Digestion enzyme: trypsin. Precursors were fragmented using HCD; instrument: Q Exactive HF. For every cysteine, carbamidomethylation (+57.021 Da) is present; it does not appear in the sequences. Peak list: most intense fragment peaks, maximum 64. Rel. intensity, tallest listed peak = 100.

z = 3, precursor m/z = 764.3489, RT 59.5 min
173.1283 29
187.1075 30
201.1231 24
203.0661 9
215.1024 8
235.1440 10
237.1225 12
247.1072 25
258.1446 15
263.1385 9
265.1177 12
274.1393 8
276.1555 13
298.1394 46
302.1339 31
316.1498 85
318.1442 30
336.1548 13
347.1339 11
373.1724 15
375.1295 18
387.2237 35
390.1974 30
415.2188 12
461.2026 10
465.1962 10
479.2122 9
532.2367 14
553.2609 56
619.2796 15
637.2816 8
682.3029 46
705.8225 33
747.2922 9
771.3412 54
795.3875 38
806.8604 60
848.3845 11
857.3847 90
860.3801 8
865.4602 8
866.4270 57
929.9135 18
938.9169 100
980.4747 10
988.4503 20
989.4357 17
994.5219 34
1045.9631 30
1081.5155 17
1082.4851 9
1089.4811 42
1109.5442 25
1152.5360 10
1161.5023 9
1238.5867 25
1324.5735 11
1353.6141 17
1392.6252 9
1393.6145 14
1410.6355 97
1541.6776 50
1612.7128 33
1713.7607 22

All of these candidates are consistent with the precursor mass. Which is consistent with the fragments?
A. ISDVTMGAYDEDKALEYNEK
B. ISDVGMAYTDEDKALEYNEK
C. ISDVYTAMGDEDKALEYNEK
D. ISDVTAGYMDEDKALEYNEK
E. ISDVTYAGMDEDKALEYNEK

Best fit: C
A count of matched b and y ions gives 17 for A, 17 for B, 25 for C, 17 for D and 21 for E.

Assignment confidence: very high
Annotated peaks: 173.1283: a2, 187.1075: int(DV-CO), 201.1231: b2, 203.0661: int(SD), 215.1024: int(DV), 235.1440: int(VY-CO), 237.1225: int(YT-CO), 247.1072: int(YT-H2O), 258.1446: y2-H2O, 263.1385: int(VY), 265.1177: int(YT), 276.1555: y2, 298.1394: b3-H2O, 302.1339: int(SDV), 316.1498: b3, 318.1442: int(YTA-H2O), 336.1548: int(YTA), 373.1724: y3-NH3, 375.1295: int(AMGD), 387.2237: a4, 390.1974: y3, 415.2188: b4, 465.1962: int(SDVY), 479.2122: int(DVYT), 553.2609: y4, 682.3029: y5, 705.8225: y12++, 771.3412: y13++, 795.3875: y6, 806.8604: y14++, 848.3845: y15-H2O++, 857.3847: y15++, 866.4270: y7, 929.9135: y16-H2O++, 938.9169: y16++, 988.4503: y17++, 994.5219: y8, 1045.9631: y18++, 1089.4811: y19++, 1109.5442: y9, 1238.5867: y10, 1353.6141: y11, 1392.6252: y12-H2O, 1393.6145: y12-NH3, 1410.6355: y12, 1541.6776: y13, 1612.7128: y14, 1713.7607: y15